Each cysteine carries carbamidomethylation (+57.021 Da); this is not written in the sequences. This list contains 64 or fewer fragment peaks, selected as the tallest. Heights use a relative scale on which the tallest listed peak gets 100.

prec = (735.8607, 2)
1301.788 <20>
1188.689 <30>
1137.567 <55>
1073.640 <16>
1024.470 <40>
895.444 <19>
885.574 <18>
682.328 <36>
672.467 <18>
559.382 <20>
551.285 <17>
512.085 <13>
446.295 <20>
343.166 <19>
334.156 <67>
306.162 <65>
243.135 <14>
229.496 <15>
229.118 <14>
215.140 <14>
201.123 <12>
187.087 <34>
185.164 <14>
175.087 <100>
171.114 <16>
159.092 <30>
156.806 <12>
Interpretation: FWLENVMQFEK
Probability: 0.99
Monoisotopic mass: 1469.7013 Da | Residues the ladder does not order: F1-W2, N5-V6, Q8-K11
Marked peaks:
- 159.092: immonium W
- 215.140: internal LE-CO
- 243.135: internal LE
- 306.162: a2
- 334.156: b2
- 343.166: internal ENV
- 551.285: y4
- 682.328: y5
- 895.444: y7
- 1024.470: y8
- 1137.567: y9

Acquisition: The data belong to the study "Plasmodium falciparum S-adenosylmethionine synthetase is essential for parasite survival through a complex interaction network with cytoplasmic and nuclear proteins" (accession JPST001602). Sample conditions: organism: Plasmodium falciparum; strain: NF54; extract: streptavidin pull-down of biotinylated proteins; method: nanoLC-MS/MS Orbitrap Exploris 480 DDA positive mode. Enzyme used for proteolysis: trypsin. Note that fragmentation was by HCD.